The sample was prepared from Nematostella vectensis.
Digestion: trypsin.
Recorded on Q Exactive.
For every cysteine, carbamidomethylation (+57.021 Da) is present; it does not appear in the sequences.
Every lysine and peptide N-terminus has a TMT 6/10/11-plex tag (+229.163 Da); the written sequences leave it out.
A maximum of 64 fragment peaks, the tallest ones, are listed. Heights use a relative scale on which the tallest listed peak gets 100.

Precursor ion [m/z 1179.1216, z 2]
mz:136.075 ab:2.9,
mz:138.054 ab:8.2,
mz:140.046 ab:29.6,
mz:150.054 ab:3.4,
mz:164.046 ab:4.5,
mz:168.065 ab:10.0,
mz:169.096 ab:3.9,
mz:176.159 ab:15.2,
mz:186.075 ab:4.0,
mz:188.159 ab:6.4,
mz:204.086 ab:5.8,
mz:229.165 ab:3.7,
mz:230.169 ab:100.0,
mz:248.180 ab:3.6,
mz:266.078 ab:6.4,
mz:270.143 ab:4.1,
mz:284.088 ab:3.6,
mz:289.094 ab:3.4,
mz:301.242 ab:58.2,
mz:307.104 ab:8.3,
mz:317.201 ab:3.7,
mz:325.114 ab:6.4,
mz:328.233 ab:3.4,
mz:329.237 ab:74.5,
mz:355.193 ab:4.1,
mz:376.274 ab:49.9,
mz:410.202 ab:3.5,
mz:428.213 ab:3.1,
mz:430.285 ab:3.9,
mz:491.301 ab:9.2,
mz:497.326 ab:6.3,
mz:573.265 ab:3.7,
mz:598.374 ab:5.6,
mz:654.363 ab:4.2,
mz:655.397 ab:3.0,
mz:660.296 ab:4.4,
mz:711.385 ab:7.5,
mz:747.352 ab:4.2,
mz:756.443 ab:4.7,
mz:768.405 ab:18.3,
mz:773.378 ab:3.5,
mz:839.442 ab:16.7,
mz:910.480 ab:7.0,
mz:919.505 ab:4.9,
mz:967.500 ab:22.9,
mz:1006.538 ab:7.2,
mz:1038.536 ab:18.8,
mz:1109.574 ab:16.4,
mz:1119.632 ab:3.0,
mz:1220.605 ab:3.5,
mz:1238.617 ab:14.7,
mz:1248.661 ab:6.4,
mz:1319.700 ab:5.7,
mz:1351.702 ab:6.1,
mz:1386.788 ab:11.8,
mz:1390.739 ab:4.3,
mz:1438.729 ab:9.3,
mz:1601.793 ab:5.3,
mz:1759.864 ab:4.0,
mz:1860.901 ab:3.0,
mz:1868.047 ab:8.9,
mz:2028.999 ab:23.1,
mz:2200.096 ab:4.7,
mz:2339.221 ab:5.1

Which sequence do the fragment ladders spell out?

With a charge of 2+, the precursor at m/z 1179.1216 amounts to 2356.229 Da as a neutral molecule.

y ladder, starting at 19.018 for water plus a proton, read from the C-terminus:
y1 376.274: +357.256 = K(+229.16)
y2 491.301: +115.027 = D
y3 654.363: +163.062 = Y
y4 711.385: +57.022 = G
y5 768.405: +57.020 = G
y6 839.442: +71.037 = A
y7 910.480: +71.038 = A
y8 967.500: +57.020 = G
y9 1038.536: +71.036 = A
y10 1109.574: +71.038 = A
y11 1238.617: +129.043 = E
y12 1351.702: +113.085 = L/I
y13 1438.729: +87.027 = S
y14 1601.793: +163.064 = Y
y16 1759.864: +158.071 = a gap (could be A + S, or G + T, in either order)
y17 1860.901: +101.037 = T
y19 2028.999: +168.098 = a gap (could be A + P, in either order)
Difference between MH+ and the last y ion: 328.24 = V with the terminal +229.16

b series, reading in from the N-terminus, initial value a proton (1.007):
b1 329.237: +328.230 = V with the terminal +229.16
b3 497.326: +168.089 = a gap (could be A + P, in either order)
b4 598.374: +101.048 = T
b5 655.397: +57.023 = G
b6 756.443: +101.046 = T
b7 919.505: +163.062 = Y
b8 1006.538: +87.033 = S
b10 1248.661: +242.123 = a gap (could be E + L/I, in either order)
b11 1319.700: +71.039 = A
b12 1390.739: +71.039 = A

Reading, N- to C-terminus: V<gap 168.089>TGTYSLEAAGAAGGYDK (unresolved stretches are given as masses). Each L may be isoleucine.

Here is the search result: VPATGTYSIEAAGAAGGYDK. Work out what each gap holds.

168.089 = PA (calculated 168.090)
Its calculated mass is 2356.232 Da, and the precursor gives 2356.229.

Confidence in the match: confident, 99%
Ions assigned: 136.075 (imm Y); 169.096 (internal PA); 230.169 (cleaved tag); 270.143 (internal PAT); 301.242 (a1); 329.237 (b1); 376.274 (y1); 428.213 (internal PATGT); 491.301 (y2); 497.326 (b3); 598.374 (b4); 654.363 (y3); 655.397 (b5); 711.385 (y4); 756.443 (b6); 768.405 (y5); 839.442 (y6); 910.480 (y7); 919.505 (b7); 967.500 (y8); 1006.538 (b8); 1038.536 (y9); 1109.574 (y10); 1220.605 (y11-H2O); 1238.617 (y11); 1248.661 (b10); 1319.700 (b11); 1351.702 (y12); 1390.739 (b12); 1438.729 (y13); 1601.793 (y14); 1759.864 (y16); 1860.901 (y17); 2028.999 (y19)